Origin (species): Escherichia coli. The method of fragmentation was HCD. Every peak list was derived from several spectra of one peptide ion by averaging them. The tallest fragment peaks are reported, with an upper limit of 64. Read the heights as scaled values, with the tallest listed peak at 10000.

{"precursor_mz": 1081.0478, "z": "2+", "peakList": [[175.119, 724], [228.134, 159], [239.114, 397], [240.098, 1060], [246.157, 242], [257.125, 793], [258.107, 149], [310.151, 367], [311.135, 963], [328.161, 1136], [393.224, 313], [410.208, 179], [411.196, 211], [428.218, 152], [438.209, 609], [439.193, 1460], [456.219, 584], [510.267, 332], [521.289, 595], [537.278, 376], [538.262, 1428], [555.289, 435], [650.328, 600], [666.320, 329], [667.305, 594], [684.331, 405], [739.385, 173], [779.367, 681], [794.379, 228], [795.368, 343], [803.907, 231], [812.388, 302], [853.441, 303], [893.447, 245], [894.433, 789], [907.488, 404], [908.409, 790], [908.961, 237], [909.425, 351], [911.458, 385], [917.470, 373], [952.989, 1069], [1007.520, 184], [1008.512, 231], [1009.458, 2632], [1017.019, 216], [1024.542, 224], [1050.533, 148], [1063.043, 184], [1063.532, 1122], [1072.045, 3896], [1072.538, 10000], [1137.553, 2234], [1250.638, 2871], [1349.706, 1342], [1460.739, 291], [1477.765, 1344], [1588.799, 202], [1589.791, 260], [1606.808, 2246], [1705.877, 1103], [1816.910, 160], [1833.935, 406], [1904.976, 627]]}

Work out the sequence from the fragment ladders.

With a charge of 2+, the precursor at m/z 1081.0478 amounts to 2160.081 Da as a neutral molecule.

From a start of water plus a proton (19.018), the y ions read from the C-terminal end:
y1 175.119: +156.101 = R
y2 246.157: +71.038 = A
y3 393.224: +147.067 = F
y4 521.289: +128.065 = Q
y5 650.328: +129.039 = E
y6 779.367: +129.039 = E
y7 908.409: +129.042 = E
y8 1009.458: +101.049 = T
y9 1137.553: +128.095 = K
y10 1250.638: +113.085 = L/I
y11 1349.706: +99.068 = V
y12 1477.765: +128.059 = Q
y13 1606.808: +129.043 = E
y14 1705.877: +99.069 = V
y15 1833.935: +128.058 = Q
y16 1904.976: +71.041 = A
Gap from the last y ion to MH+: 256.11 = possibly Q + Q

The b-ion series, read from the N-terminus, with a start of 1.007 (one proton):
b2 257.125: +256.118 = possibly Q + Q
b3 328.161: +71.036 = A
b4 456.219: +128.058 = Q
b5 555.289: +99.070 = V
b6 684.331: +129.042 = E
b7 812.388: +128.057 = Q
b8 911.458: +99.070 = V
b9 1024.542: +113.084 = L/I

These steps get as far as [gap 256.118]AQVEQVLKTEEEQFAR, leaving the gaps open. Each L may be isoleucine.

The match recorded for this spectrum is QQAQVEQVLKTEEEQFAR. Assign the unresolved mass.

- QQ: calculated 256.117, observed 256.118
Peptide mass: 2160.081 Da (calculated).

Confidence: 0.99
Ions assigned: 175.12 is y(1), 228.13 is QV internal, 239.11 is b(2)-H2O, 240.10 is b(2)-NH3, 246.16 is y(2), 257.13 is b(2), 258.11 is EQ internal, 310.15 is b(3)-H2O, 311.14 is b(3)-NH3, 328.16 is b(3), 393.22 is y(3), 428.22 is AQVE internal, 438.21 is b(4)-H2O, 439.19 is b(4)-NH3, 456.22 is b(4), 521.29 is y(4), 537.28 is b(5)-H2O, 538.26 is b(5)-NH3, 555.29 is b(5), 650.33 is y(5), 666.32 is b(6)-H2O, 667.31 is b(6)-NH3, 684.33 is b(6), 739.39 is y(12)++, 779.37 is y(6), 794.38 is b(7)-H2O, 795.37 is b(7)-NH3, 803.91 is y(13)++, 812.39 is b(7), 853.44 is y(14)++, 893.45 is b(8)-H2O, 894.43 is b(8)-NH3, 908.41 is y(7), 908.96 is y(15)-NH3++, 909.43 is y(7) iso1, 911.46 is b(8), 917.47 is y(15)++, 952.99 is y(16)++, 1007.52 is b(9)-NH3, 1008.51 is y(17)-NH3++, 1009.46 is y(8), 1017.02 is y(17)++, 1024.54 is b(9), 1072.05 is p-H2O++, 1072.54 is p-NH3++, 1137.55 is y(9), 1250.64 is y(10), 1349.71 is y(11), 1460.74 is y(12)-NH3, 1477.77 is y(12), 1588.80 is y(13)-H2O, 1589.79 is y(13)-NH3, 1606.81 is y(13), 1705.88 is y(14), 1816.91 is y(15)-NH3, 1833.94 is y(15), 1904.98 is y(16)